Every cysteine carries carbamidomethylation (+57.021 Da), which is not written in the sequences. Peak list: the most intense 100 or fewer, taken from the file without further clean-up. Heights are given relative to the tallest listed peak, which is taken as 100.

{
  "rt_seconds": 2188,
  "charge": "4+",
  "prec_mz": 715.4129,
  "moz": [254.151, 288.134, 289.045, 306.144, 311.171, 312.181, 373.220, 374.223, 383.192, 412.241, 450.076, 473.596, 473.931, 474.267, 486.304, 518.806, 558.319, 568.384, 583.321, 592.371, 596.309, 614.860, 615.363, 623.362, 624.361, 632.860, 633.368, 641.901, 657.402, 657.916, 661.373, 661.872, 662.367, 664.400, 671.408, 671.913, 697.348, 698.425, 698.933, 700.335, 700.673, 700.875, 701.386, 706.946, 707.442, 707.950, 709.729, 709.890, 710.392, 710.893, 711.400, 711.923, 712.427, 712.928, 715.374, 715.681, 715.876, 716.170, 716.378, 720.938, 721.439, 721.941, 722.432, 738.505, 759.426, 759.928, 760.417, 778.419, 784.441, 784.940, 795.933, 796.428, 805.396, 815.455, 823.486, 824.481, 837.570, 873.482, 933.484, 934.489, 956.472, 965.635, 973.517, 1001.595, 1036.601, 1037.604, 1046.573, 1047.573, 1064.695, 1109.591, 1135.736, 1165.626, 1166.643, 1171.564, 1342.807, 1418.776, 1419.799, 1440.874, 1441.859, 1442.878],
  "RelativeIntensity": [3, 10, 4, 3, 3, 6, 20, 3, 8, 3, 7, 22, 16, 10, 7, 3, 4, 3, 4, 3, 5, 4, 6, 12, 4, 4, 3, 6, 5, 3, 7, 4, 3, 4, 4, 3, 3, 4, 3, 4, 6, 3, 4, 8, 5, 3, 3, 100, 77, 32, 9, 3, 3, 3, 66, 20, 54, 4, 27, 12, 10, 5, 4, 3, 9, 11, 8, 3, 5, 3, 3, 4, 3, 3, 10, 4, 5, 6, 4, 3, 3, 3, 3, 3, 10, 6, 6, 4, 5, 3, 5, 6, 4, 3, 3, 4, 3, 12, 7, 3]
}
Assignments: 373.22 -> y3 +PTR | 486.30 -> y4 +I | 623.36 -> y5 +H | 312.18 -> y5^2+ | 722.43 -> y6 +V | 823.49 -> y7 +T | 412.24 -> y7^2+ | 1036.60 -> y10 +GGV | 518.81 -> y10^2+ | 1165.63 -> y11 +E | 583.32 -> y11^2+ | 632.86 -> y12^2+ +V | 661.37 -> y13^2+ +G | 1418.78 -> y14 +P | 709.89 -> y14^2+ | 473.60 -> y14^3+ | 759.43 -> y15^2+ +V | 306.14 -> b3 +GTF | 760.42 -> b7 | 873.48 -> b8 +L | 1001.60 -> b9 +K | 558.32 -> b10^2+ +N | 614.86 -> b11^2+ +L | 671.41 -> b12^2+ +L | 1440.87 -> b13 +V | 720.94 -> b13^2+ | 700.88 -> y14-H2O^2+ | 701.39 -> y14-NH3^2+ | 288.13 -> b3-H2O | 711.92 -> b13-H2O^2+ | 712.43 -> b13-NH3^2+ | 254.15 -> internal-VPG | 383.19 -> internal-PGVE | 374.22 -> y3 iso1 | 473.93 -> y14^3+ iso1 | 474.27 -> y14^3+ iso2 | 615.36 -> b11^2+ iso1 | 624.36 -> y5 iso1 | 661.87 -> y13^2+ iso1 | 671.91 -> b12^2+ iso1 | 710.39 -> y14^2+ iso1 | 710.89 -> y14^2+ iso2 | 711.40 -> y14^2+ iso3 | 712.93 -> b13-NH3^2+ iso1 | 721.44 -> b13^2+ iso1 | 721.94 -> b13^2+ iso2 | 759.93 -> y15^2+ iso1 | 1037.60 -> y10 iso1
Peptide: GTFANIRLKNLLVPGVEGGVTVHIPTR
Confidence in the match: almost certain, 99%
Formula: C129H216N38O35
Precursor error: -2.3 ppm
Explained intensity: 59%
Bonds covered: 17 of 26
Precursor neutral mass: 2857.622 Da
Order taken from the database: G1-F3, A4-R7, G18-V20, P25-R27

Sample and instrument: Taxonomy: Myxococcus xanthus. Recorded for this sample: material: cells; treatment: biotin 100 µM and cephalexin 35 µg/ml; time: 4 h; medium: 1% CTT liquid medium; extract: streptavidin enrichment of biotinylated proteins, on-bead tryptic digest. Digestion of the proteins employed trypsin. Spectra were recorded on Orbitrap Exploris 480 using HCD fragmentation.